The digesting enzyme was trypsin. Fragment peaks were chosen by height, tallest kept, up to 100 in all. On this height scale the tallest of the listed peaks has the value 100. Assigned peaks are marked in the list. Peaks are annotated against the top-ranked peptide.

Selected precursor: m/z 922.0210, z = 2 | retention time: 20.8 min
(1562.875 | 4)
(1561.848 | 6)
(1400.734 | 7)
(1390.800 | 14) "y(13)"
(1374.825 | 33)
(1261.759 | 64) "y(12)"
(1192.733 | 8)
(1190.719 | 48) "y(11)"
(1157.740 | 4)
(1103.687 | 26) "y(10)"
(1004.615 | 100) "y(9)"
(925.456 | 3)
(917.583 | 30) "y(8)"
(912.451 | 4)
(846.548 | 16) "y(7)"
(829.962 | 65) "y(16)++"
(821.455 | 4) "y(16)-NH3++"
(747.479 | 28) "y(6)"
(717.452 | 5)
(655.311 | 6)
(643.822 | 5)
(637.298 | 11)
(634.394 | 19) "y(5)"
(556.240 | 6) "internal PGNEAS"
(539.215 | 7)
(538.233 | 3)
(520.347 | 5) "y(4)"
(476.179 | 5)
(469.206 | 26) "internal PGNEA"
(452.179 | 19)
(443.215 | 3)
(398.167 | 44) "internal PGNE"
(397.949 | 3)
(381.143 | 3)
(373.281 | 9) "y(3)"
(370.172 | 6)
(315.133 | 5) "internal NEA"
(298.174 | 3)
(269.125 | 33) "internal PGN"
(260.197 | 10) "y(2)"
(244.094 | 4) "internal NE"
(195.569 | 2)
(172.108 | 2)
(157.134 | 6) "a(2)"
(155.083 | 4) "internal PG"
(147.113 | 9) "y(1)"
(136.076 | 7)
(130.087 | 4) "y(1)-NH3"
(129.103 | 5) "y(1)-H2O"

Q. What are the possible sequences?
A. AIPGNEASVSAVLNFLIK
Conf.: confident

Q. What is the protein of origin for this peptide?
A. Ribonuclease J (rnj, P56185, Helicobacter pylori), residues 467 to 484.